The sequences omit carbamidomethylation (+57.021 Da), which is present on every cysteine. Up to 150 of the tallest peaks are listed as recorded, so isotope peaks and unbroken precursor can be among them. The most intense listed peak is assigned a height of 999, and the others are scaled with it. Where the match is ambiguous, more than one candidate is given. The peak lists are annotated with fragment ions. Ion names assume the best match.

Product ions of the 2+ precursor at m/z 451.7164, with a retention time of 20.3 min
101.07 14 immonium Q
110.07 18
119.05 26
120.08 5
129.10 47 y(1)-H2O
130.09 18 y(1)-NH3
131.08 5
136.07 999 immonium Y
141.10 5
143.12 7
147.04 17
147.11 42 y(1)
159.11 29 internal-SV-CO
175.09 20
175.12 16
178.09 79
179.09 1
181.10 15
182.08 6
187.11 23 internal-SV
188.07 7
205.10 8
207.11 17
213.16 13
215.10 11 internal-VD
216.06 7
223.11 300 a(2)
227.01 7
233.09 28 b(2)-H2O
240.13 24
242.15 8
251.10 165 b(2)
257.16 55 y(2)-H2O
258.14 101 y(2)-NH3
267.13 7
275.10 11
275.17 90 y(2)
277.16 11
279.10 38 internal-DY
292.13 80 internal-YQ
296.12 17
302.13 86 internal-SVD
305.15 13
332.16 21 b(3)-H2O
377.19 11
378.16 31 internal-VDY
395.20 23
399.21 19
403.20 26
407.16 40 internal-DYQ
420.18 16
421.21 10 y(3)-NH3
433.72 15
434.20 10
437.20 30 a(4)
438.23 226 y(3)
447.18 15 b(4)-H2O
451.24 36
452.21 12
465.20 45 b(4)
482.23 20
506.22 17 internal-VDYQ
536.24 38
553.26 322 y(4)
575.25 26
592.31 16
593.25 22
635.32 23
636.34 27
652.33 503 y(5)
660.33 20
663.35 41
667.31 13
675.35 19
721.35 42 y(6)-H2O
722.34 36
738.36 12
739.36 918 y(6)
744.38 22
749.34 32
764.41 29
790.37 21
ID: YSVDYQK, probability 99%
Modifications: none
Molecular formula: C41H59N9O14
Calculated monoisotopic mass: 901.4181 Da
Error: +0.1 ppm
Backbone bonds with an ion: 6 of 6
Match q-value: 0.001
Termini: one end was not made by the enzyme
Order not fixed by the main ion series: none

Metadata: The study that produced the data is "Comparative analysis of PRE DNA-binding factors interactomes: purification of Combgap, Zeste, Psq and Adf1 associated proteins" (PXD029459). The analysed material came from Drosophila melanogaster. Recorded for this sample: strain: S2 cells; material: nuclear extract; extract: immunoprecipitation eluate. Enzymatic digestion was performed using trypsin. The experiment used Orbitrap Fusion Lumos as its mass spectrometer.